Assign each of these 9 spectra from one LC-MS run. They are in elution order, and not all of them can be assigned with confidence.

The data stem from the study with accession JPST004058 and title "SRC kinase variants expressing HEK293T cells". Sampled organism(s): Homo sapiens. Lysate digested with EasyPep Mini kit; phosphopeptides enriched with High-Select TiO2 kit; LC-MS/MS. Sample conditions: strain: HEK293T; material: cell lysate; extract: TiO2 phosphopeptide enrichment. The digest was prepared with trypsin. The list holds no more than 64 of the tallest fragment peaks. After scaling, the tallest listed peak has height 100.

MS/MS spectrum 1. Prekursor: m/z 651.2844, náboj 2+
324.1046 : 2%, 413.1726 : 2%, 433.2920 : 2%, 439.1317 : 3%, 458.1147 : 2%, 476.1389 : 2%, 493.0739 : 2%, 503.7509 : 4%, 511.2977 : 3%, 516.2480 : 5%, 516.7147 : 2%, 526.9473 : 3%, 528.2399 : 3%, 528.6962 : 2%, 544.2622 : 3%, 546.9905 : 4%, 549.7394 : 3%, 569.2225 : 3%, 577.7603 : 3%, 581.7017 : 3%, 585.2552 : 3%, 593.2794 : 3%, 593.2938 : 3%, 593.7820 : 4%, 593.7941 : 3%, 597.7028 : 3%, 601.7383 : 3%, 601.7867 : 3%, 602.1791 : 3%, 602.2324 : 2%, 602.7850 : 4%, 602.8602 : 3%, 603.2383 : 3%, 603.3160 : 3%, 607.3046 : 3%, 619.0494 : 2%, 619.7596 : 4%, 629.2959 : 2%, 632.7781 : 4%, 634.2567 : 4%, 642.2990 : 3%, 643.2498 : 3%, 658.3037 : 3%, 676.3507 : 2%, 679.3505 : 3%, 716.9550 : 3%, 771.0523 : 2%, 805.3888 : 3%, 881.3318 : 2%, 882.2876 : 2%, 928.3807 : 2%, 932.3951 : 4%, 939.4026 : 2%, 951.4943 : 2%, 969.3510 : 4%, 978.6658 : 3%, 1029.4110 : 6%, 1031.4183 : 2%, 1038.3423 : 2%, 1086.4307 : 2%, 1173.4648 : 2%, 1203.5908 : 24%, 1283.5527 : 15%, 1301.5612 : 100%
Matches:
1) GSKGS[+79.9663]EEDVVSK (confidence 85%)
PTMs: phosphorylation on S5
Calculated mass: 1300.5548 Da
Matched intensity: 38%
From protein: ORC ubiquitin ligase 1 (OBI1, Q5W0B1)
What each peak is:
mz,ion
676.3507,y6
805.3888,y7
1029.4110,y9
969.3510,b9
528.2399,b6-H3PO4
569.2225,b11-H2O^2
1301.5612,parent

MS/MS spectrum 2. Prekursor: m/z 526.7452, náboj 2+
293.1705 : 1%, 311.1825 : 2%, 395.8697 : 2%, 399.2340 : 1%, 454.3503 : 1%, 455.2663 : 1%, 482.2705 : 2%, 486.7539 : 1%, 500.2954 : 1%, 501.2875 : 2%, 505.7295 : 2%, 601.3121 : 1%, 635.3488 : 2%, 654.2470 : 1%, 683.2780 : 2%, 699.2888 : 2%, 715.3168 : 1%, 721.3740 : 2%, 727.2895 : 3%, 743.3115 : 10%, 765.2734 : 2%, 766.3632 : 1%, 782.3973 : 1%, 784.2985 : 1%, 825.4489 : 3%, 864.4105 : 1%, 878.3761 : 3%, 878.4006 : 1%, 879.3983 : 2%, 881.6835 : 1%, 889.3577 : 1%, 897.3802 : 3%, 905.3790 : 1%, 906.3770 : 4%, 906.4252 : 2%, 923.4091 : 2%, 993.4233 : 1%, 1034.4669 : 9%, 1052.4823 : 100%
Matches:
1) RLETY[+79.9663]YK (confidence 90%)
PTMs: phosphorylation on Y5
Calculated mass: 1051.4740 Da
Matched intensity: 69%
From protein: Adenylate kinase isoenzyme 1 (AK1, P00568)
What each peak is:
mz,ion
654.2470,y4
399.2340,b3
743.3115,b5
906.3770,b6
765.2734,y5-H2O
878.3761,y6-H2O
482.2705,b4-H2O
889.3577,b6-NH3
715.3168,a5
1052.4823,parent

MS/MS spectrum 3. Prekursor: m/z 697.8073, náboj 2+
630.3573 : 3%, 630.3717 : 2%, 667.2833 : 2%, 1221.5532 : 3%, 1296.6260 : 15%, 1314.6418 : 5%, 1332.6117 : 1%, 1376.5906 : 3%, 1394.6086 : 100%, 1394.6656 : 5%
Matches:
1) [-17.0265]-QGSGRES[+79.9663]PSLASR (confidence 45%)
2) [-17.0265]-QGS[+79.9663]GRESPSLASR (confidence 15%)
The doubt is over which residue is modified.
What each peak is, assuming the first:
mz,ion
630.3573,y6
667.2833,b7-H3PO4
1394.6086,parent

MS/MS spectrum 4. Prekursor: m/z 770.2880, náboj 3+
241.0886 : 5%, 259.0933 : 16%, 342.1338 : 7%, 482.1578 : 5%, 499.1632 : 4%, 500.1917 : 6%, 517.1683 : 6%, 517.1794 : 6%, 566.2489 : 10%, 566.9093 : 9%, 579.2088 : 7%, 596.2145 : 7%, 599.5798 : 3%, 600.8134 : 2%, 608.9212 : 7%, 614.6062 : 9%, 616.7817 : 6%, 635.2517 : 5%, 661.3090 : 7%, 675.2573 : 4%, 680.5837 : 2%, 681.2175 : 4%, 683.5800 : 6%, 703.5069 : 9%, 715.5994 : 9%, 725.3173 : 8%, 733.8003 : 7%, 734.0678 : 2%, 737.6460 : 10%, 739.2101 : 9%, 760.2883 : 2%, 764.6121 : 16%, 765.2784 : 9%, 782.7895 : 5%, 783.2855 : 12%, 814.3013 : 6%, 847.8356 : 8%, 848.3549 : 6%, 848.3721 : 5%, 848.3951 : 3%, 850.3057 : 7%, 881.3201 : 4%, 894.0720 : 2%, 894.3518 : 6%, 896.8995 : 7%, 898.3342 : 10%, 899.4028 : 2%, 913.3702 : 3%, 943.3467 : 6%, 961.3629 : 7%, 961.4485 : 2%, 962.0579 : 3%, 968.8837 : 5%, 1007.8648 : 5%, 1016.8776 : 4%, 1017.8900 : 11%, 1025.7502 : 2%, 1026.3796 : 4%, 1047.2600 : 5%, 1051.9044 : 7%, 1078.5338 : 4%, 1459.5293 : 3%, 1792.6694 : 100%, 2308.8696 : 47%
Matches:
1) EEEEPMDT[+79.9663]SSVTHTEHY[+79.9663]K (confidence 35%)
2) EEEEPMDT[+79.9663]SSVTHT[+79.9663]EHYK (confidence 20%)
3) EEEEPMDTSS[+79.9663]VTHTEHY[+79.9663]K (confidence 10%)
4) EEEEPMDTSSVT[+79.9663]HTEHY[+79.9663]K (confidence 5%)
The doubt is over which residue is modified.
What each peak is, assuming the first:
mz,ion
894.3518,y6
782.7895,y12^2
1792.6694,y14
961.3629,y15^2
259.0933,b2
517.1794,b4
733.8003,y12-H3PO4^2
1016.8776,y16-H2O^2
499.1632,b4-H2O
943.3467,b8-H3PO4
764.6121,parent-NH3^3

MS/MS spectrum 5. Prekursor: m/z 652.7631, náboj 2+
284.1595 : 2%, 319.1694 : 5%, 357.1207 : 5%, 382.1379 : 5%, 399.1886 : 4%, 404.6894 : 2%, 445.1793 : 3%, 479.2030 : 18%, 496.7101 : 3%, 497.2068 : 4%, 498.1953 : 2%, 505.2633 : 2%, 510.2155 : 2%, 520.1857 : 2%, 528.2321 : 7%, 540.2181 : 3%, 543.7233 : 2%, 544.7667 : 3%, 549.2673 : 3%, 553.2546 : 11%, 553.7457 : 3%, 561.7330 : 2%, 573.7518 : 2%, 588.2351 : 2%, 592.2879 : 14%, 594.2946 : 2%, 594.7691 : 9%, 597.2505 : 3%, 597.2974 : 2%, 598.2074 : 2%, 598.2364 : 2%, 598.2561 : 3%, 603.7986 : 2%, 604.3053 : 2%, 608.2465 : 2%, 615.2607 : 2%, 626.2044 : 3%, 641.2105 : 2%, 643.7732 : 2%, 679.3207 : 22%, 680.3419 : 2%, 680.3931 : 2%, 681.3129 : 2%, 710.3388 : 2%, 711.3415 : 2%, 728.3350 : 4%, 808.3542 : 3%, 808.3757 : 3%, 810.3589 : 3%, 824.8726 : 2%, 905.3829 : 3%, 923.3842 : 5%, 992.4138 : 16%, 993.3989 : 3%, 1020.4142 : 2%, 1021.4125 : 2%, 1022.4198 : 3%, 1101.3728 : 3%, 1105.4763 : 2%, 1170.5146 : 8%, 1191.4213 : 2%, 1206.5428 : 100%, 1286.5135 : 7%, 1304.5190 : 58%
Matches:
1) TLS[+79.9663]DESLC[+57.0215]SGR (confidence 98%)
PTMs: phosphorylation on S3 and carbamidomethylation on C8
Calculated mass: 1303.5115 Da
Matched intensity: 47%
From protein: Signal-induced proliferation-associated 1-like protein 3 (SIPA1L3, O60292)
What each peak is:
mz,ion
319.1694,y3
479.2030,y4
592.2879,y5
679.3207,y6
808.3542,y7
404.6894,y7^2
923.3842,y8
382.1379,b3
626.2044,b5
905.3829,y8-H2O
992.4138,y9-H3PO4
496.7101,y9-H3PO4^2
1105.4763,y10-H3PO4
553.2546,y10-H3PO4^2
284.1595,b3-H3PO4
399.1886,b4-H3PO4
528.2321,b5-H3PO4
615.2607,b6-H3PO4
728.3350,b7-H3PO4
598.2074,a5
1304.5190,parent

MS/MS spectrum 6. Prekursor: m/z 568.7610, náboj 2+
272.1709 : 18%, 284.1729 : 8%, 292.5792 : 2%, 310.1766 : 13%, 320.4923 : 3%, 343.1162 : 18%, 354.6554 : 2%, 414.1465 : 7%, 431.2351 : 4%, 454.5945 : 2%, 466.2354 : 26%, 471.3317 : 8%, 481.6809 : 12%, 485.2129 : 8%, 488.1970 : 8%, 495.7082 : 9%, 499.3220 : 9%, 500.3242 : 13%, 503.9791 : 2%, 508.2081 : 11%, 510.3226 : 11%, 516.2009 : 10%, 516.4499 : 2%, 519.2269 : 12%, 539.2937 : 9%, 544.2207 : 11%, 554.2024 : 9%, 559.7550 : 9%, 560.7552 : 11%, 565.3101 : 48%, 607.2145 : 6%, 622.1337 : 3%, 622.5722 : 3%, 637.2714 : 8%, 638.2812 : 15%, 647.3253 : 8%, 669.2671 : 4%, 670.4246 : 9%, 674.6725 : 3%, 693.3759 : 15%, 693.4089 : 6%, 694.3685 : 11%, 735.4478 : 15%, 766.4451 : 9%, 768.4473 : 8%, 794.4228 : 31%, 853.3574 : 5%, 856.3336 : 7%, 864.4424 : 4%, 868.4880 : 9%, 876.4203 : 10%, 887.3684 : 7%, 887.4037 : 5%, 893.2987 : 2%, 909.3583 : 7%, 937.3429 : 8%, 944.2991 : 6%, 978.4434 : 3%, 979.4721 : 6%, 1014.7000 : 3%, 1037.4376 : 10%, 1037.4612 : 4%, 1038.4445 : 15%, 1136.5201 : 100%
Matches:
1) VY[+79.9663]TYVFHK (confidence 99%)
PTMs: phosphorylation on Y2
Calculated mass: 1135.5103 Da
Matched intensity: 31%
From protein: WD repeat-containing protein 19 (WDR19, Q8NEZ3)
What each peak is:
mz,ion
284.1729,y2
431.2351,y3
693.3759,y5
794.4228,y6
1037.4376,y7
519.2269,y7^2
607.2145,b4
853.3574,b6
495.7082,b7^2
559.7550,parent-H2O^2
1136.5201,parent

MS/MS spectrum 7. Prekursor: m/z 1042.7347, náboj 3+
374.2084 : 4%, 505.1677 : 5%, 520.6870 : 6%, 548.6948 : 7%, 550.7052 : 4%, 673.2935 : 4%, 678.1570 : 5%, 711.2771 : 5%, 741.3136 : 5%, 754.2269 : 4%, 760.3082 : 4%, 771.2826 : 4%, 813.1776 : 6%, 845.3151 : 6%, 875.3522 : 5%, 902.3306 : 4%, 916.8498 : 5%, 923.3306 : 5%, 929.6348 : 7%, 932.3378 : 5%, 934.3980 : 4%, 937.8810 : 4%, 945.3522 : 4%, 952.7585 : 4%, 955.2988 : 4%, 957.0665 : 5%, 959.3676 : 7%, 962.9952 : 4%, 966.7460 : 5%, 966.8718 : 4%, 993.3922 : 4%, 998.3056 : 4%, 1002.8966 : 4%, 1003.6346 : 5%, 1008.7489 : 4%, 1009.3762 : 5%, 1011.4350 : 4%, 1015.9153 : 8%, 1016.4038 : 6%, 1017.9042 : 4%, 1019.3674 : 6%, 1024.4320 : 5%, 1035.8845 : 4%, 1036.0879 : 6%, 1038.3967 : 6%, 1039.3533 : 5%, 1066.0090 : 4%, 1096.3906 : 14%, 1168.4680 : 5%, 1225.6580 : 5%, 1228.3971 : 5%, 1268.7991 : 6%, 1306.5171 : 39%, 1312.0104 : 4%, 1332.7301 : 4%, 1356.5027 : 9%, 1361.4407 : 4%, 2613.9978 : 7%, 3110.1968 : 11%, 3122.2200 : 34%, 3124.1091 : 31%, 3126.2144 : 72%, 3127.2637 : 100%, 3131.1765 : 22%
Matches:
1) GDSGVDTQNSEGNADEEDPLGPNC[+57.0215]YY[+79.9663]DK (confidence 55%)
2) GDSGVDTQNSEGNADEEDPLGPNC[+57.0215]Y[+79.9663]YDK (confidence 5%)
The doubt is over which residue is modified.
What each peak is, assuming the first:
mz,ion
505.1677,y3
1039.3533,y7
1096.3906,y8
548.6948,y8^2
1306.5171,y10
711.2771,y11^2
760.3082,b8

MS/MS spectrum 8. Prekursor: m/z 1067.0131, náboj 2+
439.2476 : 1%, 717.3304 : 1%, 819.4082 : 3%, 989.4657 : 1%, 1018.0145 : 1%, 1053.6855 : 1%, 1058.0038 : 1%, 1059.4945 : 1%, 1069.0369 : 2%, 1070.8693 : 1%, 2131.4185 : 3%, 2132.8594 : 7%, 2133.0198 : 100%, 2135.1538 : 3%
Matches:
1) RPGQAPPDQEALQVVY[+79.9663]ER (confidence 60%)
What each peak is:
mz,ion
439.2476,b4
819.4082,b8
1059.4945,b10-NH3
1018.0145,parent-H3PO4^2
1058.0038,parent-H2O^2
2133.0198,parent

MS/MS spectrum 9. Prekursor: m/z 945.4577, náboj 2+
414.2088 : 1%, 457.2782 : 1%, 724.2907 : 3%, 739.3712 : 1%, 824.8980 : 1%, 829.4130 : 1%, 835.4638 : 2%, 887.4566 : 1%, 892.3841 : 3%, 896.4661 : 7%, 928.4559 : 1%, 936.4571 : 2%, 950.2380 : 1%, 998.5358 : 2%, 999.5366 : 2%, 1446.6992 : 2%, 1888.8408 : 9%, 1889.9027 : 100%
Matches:
1) LTIQEHLYPAPSS[+79.9663]PEK (confidence 50%)
2) LTIQEHLYPAPS[+79.9663]SPEK (confidence 10%)
The doubt is over which residue is modified.
What each peak is, assuming the first:
mz,ion
724.2907,y6
892.3841,y8
835.4638,b7
998.5358,b8
896.4661,parent-H3PO4^2
936.4571,parent-H2O^2
1889.9027,parent
999.5366,b8 iso1